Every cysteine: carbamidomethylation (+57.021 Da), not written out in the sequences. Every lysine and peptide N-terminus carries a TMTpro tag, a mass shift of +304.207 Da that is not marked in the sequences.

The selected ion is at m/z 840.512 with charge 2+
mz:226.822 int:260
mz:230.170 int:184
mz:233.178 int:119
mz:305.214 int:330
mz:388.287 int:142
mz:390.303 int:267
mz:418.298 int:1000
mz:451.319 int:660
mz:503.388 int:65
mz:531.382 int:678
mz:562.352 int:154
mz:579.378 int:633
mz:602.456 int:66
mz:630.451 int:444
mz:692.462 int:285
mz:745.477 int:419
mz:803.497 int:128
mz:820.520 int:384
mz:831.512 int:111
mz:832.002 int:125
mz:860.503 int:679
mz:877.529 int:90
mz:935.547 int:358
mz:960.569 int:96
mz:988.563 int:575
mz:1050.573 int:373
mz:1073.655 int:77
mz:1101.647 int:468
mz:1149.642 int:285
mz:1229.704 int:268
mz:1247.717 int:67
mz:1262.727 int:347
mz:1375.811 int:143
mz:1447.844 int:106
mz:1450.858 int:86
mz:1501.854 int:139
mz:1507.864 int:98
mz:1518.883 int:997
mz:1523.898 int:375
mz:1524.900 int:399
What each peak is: y1 = 451.32, y2 = 579.38, y3 = 692.46, y4 = 820.52, y5 = 935.55, y6 = 1050.57, y7 = 1149.64, y8 = 1262.73, b1 = 418.30, b2 = 531.38, b3 = 630.45, b4 = 745.48, b5 = 860.50, b6 = 988.56, b7 = 1101.65, b8 = 1229.70, y2-NH3 = 562.35, y4-NH3 = 803.50, a1 = 390.30, a2 = 503.39, a3 = 602.46, a6 = 960.57, a7 = 1073.66, parent-H2O++ = 831.51, parent-NH3++ = 832.00, whole tag = 305.21
Rank 1: LLVDDQIQK [almost certain, 99%]
Modified residues: only the fixed ones | Chemical formula: C63[13C]14H132N14[15N]4O22 | Intensity explained: 74% | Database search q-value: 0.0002 | Measured neutral mass: 1679.009 Da | Order not fixed by the main ion series: none

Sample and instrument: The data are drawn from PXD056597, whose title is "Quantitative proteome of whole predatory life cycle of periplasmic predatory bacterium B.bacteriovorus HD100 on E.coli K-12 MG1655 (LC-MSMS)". Organism: Bdellovibrio bacteriovorus HD100. Sample conditions: strain: HD100 and K-12 MG1655; material: cell pellet; genotype: wild type; medium: Ca/HEPES buffer. Digestion protease: trypsin. Recorded on Orbitrap Fusion Lumos.